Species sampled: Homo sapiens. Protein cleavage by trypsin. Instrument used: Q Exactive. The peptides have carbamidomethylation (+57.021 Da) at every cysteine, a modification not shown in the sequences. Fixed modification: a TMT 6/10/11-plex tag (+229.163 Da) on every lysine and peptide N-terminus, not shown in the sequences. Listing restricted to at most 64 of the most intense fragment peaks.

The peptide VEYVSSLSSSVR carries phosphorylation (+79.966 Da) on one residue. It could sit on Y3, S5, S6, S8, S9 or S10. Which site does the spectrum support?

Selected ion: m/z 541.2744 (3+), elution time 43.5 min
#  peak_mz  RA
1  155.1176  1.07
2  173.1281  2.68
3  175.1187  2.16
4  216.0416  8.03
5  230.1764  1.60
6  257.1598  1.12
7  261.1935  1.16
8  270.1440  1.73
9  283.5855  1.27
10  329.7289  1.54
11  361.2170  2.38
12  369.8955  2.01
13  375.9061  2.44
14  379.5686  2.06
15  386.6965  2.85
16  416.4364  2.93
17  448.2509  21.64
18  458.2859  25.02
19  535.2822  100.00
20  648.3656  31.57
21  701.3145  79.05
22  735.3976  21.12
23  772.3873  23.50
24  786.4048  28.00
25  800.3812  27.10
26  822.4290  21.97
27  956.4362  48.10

Putting the modification on Y3 matches b3 at 701.3145, b4 at 800.3812 and y8 at 822.4290; putting it on S5 does not. Placement on Y3 fits b3 at 701.3145, b4 at 800.3812 and y8 at 822.4290; placement on S6 does not. Y3, not S8, is consistent with y5 at 535.2822, y6 at 648.3656 and b3 at 701.3145. The peptide is VEY[+79.9663]VSSLSSSVR, with the modification on Y3.

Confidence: firm, 99%
Fragment annotation:
535.28,y5
701.31,b3
956.44,b6-H2O
648.37,y6
800.38,b4
772.39,a4
822.43,y8
448.25,y4
735.40,y7
216.04,immonium Y(ph)
361.22,y3
175.12,y1
257.16,y2-NH3